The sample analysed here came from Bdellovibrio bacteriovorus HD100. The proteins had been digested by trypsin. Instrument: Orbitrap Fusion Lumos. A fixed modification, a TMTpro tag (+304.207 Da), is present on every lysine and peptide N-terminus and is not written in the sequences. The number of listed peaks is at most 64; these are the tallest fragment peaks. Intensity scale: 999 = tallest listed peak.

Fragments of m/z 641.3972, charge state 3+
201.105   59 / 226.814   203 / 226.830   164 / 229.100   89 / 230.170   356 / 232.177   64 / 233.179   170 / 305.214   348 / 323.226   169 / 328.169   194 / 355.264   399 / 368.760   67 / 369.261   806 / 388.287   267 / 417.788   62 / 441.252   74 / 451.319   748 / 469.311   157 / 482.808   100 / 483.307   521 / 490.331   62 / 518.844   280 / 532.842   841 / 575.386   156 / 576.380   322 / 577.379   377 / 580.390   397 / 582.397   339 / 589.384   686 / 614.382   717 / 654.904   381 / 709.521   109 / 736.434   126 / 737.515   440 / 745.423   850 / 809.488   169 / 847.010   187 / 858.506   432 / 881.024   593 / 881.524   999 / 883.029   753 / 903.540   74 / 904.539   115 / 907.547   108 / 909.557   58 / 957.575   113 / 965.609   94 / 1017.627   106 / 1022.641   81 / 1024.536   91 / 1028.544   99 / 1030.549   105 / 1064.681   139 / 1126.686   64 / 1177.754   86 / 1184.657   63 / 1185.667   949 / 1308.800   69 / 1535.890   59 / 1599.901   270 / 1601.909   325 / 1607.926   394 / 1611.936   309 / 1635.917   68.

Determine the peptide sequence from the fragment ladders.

Precursor neutral mass is 1921.170 Da (m/z 641.3972, charge state 3+).

y ladder, read from the C-terminal end, beginning with water plus a proton (19.018):
y1 451.319: +432.301 = K(+304.21)
y2 614.382: +163.063 = Y
y3 745.423: +131.041 = M
y4 858.506: +113.083 = L/I
y5 957.575: +99.069 = V
y7 1185.667: +228.092 = a gap that could be D + L/I, or E + V, or M + P, or N + N
Step from the last y ion to MH+: 736.51 = K(+304.21) with the terminal +304.21

b ions: N-terminus first, starting mass one proton (1.007):
b1 737.515: +736.508 = K(+304.21) with the terminal +304.21
b3 965.609: +228.094 = a gap that could be D + L/I, or E + V, or M + P, or N + N
b4 1064.681: +99.072 = V
b5 1177.754: +113.073 = L/I
b6 1308.800: +131.046 = M
From the final b ion to the full peptide (MH+, water subtracted): 595.37 = a gap that could be K(+304.21) + Y

Reading, N- to C-terminus: K[228.094 Da]VLMYK (unresolved stretches are given as masses). Leu and Ile weigh the same, so both are written L.

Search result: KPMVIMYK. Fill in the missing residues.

Gap 228.094 -> PM (228.093)
Whole peptide: calculated 1921.171 Da, measured 1921.170.

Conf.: 0.99
What each peak is:
- 201.105: PM-CO internal
- 229.100: PM internal
- 305.214: tag ion
- 328.169: PMV internal
- 369.261: b1 2+
- 417.788: b2 2+
- 441.252: PMVI internal
- 451.319: y1
- 483.307: b3 2+
- 532.842: b4 2+
- 589.384: b5 2+
- 614.382: y2
- 654.904: b6 2+
- 709.521: a1
- 736.434: b7 2+
- 737.515: b1
- 745.423: y3
- 858.506: y4
- 957.575: y5
- 965.609: b3
- 1064.681: b4
- 1177.754: b5
- 1185.667: y7
- 1308.800: b6